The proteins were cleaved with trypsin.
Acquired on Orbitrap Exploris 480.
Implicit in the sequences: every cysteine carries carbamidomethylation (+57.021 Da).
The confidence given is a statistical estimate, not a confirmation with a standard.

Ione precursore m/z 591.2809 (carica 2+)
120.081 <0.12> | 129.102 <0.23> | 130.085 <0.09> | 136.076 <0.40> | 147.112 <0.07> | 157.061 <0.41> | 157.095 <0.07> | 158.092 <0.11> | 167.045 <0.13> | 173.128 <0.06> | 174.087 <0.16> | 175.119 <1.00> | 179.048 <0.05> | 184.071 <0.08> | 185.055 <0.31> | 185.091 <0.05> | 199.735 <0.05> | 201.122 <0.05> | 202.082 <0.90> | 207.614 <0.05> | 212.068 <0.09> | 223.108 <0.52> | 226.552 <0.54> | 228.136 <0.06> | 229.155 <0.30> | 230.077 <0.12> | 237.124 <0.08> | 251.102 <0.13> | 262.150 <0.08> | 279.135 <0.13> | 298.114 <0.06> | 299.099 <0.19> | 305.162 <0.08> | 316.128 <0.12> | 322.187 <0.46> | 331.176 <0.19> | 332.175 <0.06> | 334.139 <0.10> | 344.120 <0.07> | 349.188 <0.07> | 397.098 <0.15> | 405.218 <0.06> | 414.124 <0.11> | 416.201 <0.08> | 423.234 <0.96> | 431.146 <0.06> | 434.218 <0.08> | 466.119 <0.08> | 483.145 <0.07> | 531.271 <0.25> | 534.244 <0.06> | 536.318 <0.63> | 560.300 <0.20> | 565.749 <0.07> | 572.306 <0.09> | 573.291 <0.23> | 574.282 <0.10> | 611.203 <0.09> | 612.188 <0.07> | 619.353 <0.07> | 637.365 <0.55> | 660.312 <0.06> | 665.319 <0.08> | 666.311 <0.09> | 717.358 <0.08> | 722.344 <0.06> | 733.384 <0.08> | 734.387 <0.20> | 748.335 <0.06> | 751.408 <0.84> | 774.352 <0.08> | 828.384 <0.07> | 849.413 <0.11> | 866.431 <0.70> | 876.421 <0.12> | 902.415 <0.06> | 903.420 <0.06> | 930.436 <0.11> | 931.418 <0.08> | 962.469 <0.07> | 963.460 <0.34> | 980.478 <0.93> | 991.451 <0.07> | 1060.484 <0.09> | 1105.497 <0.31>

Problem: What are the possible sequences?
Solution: {"SNNDNTLTFR": "confident"}

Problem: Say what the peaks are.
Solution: 120.081 = Imm-F, 158.092 = y1-NH3, 174.087 = a2, 175.119 = y1, 184.071 = b2-H2O, 185.055 = b2-NH3, 202.082 = b2, 230.077 = internal ND, 298.114 = b3-H2O, 299.099 = b3-NH3, 305.162 = y2-NH3, 316.128 = b3, 322.187 = y2, 344.120 = internal NND, 414.124 = b4-NH3, 423.234 = y3, 536.318 = y4, 619.353 = y5-H2O, 637.365 = y5, 734.387 = y6-NH3, 751.408 = y6, 849.413 = y7-NH3, 866.431 = y7, 962.469 = y8-H2O, 980.478 = y8